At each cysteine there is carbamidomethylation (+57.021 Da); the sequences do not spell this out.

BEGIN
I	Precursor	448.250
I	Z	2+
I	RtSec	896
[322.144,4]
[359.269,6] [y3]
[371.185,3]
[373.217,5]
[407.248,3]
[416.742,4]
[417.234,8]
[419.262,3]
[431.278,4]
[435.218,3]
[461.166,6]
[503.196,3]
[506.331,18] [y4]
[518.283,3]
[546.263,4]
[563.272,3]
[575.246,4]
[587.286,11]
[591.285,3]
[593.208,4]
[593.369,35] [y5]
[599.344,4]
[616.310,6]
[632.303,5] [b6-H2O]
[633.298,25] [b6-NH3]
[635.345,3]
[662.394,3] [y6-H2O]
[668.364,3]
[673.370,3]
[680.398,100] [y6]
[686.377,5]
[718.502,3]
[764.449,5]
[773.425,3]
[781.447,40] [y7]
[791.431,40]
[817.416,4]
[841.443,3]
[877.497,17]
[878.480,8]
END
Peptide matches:
- NTSSFLVK (99%)
Modifications: none | Elemental formula: C40H66N10O13 | Explained intensity: 56% | Bonds covered: 5 of 7 | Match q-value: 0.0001 | Protein match: 60S ribosomal protein L28 (AM587_10017076, W2ICR5) | Measured neutral mass: 894.485 Da

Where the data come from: The origin of the sample is Phytophthora nicotianae. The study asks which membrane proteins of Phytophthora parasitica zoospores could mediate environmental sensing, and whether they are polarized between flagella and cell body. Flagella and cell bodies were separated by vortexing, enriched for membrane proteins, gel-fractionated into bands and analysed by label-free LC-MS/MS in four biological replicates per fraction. Recorded for this sample: material: zoospore flagella membrane fraction; time: zoospore stage; medium: V8 liquid medium, then 2% water agar for 7 days, zoospores released in water; extract: membrane-enriched (Mem-PER), SDS-PAGE gel band in-gel tryptic digest. Cleavage enzyme: trypsin. The instrument was timsTOF Pro.